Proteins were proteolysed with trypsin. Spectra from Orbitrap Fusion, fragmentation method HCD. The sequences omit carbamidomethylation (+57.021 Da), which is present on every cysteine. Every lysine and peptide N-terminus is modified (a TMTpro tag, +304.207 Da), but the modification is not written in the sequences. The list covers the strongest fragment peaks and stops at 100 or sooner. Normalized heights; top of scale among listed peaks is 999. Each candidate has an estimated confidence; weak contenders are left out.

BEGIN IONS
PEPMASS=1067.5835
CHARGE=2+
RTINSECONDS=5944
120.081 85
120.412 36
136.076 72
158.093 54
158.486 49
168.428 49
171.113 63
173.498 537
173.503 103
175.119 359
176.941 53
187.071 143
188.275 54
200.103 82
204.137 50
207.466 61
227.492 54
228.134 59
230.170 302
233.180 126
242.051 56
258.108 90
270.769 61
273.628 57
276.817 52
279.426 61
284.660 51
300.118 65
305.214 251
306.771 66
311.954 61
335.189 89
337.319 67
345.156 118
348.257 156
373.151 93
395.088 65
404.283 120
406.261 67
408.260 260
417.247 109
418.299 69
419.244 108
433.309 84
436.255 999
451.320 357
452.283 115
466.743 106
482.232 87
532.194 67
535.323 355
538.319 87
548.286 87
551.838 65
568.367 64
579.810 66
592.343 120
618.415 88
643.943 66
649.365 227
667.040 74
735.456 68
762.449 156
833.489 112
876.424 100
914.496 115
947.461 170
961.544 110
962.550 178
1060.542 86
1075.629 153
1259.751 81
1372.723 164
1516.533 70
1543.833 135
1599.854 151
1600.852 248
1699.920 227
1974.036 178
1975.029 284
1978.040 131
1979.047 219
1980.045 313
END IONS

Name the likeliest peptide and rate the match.
MVGGIAQIIAAQEEMLR, firm, 99%

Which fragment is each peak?
y1 175.119, y3 419.244, y4 548.286, y7 876.424, y8 947.461, y9 1060.542, y12 1372.723, y15 1599.854, b1 436.255, b2 535.323, b3 592.343, b4 649.365, b5 762.449, b6 833.489, b7 961.544, y1-NH3 158.093, a1 408.260, internal GGI 228.134, cleaved tag 305.214, y15 M+1 1600.852

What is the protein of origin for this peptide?
Talin 1 (Tln1, G3V852), residues 2543 to 2559 (shared; other genes: 1).

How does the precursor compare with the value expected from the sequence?
The m/z calculates to 1067.5878, so the error is -4.0 ppm.

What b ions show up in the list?
b1, b2, b3, b4, b5, b6 and b7.